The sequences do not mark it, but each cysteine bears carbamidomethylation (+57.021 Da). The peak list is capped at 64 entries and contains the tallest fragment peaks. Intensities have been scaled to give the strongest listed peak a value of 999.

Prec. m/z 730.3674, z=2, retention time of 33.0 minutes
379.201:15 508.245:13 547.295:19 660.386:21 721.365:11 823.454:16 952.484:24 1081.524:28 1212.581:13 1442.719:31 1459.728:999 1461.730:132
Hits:
#1 RYLNLYEEMTK: 90%
Modified residues: none
Elemental formula: C65H102N16O20S
Error: +1.7 ppm
Share of listed intensity explained: 88%
Backbone bonds with an ion: 6 of 10
Protein match: 3-methyl-2-oxobutanoate hydroxymethyltransferase (panB, A5FAQ5)
Species: Flavobacterium johnsoniae
Precursor neutral mass: 1458.720 Da
Peaks accounted for:
ion	m/z
y3+	379.201
y4+	508.245
b4+	547.295
b5+	660.386
precursor-H2O++	721.365
b6+	823.454
b7+	952.484
b8+	1081.524
b9+	1212.581
precursor+	1459.728

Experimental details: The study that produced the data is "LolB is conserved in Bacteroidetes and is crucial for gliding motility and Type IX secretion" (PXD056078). This one is from Flavobacterium johnsoniae. Outer membrane fractions of Flavobacterium johnsoniae wild type and lolA1 or lolB1 deletion strains grown in rich CYE medium were compared by label-free proteomics. The aim was to see which outer membrane proteins and lipoproteins, especially gliding and Type IX secretion components, depend on LolA1 and LolB1. Digest: trypsin. Recorded on timsTOF Pro.